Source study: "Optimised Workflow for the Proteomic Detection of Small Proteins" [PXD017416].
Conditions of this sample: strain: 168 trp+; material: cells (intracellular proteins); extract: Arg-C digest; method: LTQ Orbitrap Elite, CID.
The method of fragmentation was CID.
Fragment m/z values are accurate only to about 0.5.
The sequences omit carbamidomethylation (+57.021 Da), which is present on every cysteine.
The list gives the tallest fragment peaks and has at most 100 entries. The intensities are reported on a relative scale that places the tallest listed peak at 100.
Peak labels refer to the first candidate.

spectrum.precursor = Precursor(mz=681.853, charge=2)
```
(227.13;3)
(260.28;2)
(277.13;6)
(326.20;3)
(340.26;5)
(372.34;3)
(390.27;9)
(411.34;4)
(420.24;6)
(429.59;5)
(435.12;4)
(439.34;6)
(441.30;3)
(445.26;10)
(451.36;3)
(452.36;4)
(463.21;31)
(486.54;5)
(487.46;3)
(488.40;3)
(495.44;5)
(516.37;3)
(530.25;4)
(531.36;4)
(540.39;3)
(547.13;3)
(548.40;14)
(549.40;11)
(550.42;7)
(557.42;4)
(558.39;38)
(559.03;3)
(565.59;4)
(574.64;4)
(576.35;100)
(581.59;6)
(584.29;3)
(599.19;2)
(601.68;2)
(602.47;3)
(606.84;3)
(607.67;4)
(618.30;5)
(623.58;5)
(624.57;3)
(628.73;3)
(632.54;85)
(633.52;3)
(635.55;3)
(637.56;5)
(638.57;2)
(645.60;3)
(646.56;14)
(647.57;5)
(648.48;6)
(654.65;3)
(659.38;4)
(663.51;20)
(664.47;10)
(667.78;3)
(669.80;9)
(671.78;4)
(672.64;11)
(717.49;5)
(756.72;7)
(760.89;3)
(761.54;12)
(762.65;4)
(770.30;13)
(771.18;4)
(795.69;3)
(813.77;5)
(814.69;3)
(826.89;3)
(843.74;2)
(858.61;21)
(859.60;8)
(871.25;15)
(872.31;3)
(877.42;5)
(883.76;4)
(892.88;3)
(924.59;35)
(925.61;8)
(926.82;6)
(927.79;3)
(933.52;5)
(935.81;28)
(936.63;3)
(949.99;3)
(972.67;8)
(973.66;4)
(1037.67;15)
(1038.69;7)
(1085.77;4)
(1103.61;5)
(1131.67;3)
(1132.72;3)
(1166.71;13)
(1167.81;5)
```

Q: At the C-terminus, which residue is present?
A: Residue: lysine (K).

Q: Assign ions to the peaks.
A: 260.28 y2 | 326.20 b3 | 411.34 a4 | 439.34 b4 | 463.21 y8^2 | 488.40 y4 | 602.47 b5 | 632.54 y11^2 | 646.56 y6 | 647.57 y6 13C | 717.49 b6 | 761.54 y7 | 762.65 y7 13C | 924.59 y8 | 925.61 y8 13C | 1037.67 y9 | 1038.69 y9 13C | 1103.61 b10 | 1166.71 y10 | 1167.81 y10 13C

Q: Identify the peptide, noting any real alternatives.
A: VPEIYDGTVELK
Estimated confidence: 90%

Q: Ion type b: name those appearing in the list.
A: b3, b4, b5, b6 and b10.